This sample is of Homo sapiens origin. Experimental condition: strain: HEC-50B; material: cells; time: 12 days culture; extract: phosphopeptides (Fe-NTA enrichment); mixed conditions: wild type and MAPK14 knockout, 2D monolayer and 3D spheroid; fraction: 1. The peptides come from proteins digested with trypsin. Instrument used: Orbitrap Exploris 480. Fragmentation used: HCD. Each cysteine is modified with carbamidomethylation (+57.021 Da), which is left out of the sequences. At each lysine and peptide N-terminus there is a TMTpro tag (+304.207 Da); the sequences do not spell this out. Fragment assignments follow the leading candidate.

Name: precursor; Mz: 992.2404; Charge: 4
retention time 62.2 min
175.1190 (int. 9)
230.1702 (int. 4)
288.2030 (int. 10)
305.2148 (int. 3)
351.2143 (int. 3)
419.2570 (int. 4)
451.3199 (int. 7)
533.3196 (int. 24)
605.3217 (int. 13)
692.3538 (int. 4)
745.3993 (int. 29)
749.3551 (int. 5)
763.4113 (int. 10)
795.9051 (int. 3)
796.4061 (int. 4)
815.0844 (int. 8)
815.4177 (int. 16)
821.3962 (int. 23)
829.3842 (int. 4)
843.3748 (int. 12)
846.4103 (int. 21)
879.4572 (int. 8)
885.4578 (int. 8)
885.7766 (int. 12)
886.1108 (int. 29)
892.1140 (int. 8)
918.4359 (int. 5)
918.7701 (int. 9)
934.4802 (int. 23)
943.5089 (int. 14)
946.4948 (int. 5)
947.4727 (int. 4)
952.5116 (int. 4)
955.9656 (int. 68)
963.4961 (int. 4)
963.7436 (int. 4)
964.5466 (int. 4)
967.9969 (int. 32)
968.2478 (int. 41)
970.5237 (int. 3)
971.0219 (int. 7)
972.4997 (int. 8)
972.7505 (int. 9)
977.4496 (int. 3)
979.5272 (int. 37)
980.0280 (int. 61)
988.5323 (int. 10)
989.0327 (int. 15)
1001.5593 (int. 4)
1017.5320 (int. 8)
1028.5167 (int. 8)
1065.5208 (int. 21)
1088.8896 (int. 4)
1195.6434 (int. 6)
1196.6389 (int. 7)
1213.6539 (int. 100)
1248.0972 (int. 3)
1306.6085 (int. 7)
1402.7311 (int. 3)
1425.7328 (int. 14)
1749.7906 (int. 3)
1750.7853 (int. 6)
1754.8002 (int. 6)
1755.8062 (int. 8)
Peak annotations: 175.1190 is y1 +R; 288.2030 is y2 +L; 946.4948 is y9; 1017.5320 is y10 +A; 1213.6539 is y12 +PV; 1425.7328 is y14 +PD; 1028.5167 is y19^2; 419.2570 is b1 +N; 605.3217 is b3 +AD; 692.3538 is b4 +S; 821.3962 is b5 +E; 934.4802 is b6 +L; 1065.5208 is b7 +M; 955.9656 is b15^2; 918.4359 is b22^3; 1195.6434 is y12-18; 979.5272 is y19-98^2; 1248.0972 is y23-18^2; 351.2143 is internal PPR; 305.2148 is tag ion; 918.7701 is b22^3 13C; 980.0280 is y19-98^2 13C; 1196.6389 is y12-18 13C
Candidate sequences: {"NADSELMPPPPERGDPPRLS[Phospho]PDPVAGSAVSQELR": 0.90}
Modified residues: phosphorylation on S20
Molecular formula: C160[13C]7H271N46[15N]2O59PS
Matched intensity: 52%
Cleavages seen: 13 of 33
Neutral mass: 3964.932 Da
Order not shown by the fragments: A2-D3, P8-D15, P16-S20, P21-D22, P23-V24, G26-E32